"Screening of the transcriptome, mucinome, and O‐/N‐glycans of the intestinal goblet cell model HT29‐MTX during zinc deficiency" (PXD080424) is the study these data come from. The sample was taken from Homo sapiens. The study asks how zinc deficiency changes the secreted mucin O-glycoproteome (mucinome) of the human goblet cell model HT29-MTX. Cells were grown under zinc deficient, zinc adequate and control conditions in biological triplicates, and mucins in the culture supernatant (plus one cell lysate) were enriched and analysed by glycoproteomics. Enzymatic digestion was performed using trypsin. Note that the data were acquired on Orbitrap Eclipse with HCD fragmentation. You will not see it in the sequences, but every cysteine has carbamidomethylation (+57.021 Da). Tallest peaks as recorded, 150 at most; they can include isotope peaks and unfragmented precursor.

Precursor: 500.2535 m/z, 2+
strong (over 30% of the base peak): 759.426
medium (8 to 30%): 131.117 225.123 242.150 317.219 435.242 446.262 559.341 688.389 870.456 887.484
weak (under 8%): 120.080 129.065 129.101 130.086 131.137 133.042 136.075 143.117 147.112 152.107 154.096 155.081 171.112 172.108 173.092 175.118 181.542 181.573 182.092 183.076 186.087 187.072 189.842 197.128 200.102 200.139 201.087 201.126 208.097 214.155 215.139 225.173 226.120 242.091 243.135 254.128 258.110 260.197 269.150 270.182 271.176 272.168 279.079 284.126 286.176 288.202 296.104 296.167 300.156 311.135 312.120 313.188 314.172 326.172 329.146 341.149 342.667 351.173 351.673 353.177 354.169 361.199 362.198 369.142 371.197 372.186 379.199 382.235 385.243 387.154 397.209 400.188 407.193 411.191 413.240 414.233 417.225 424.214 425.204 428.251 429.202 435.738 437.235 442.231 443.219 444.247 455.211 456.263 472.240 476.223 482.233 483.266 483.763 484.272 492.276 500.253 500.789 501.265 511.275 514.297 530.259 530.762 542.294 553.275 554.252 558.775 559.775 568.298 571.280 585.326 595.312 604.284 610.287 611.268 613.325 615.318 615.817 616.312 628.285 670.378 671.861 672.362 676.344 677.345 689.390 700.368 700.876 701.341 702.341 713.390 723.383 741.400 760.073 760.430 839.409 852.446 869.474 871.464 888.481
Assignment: AGGLPQDWR
Match probability: 40%
Also possible: something else (prob. 60%)
Measured neutral mass: 998.492 Da
Fragment assignments:
175.118 → y1
361.199 → y2
476.223 → y3
604.284 → y4
701.341 → y5
351.173 → y5(2+)
129.065 → b2
186.087 → b3
500.253 → p(2+)
351.673 → y5(2+) iso1
702.341 → y5 iso1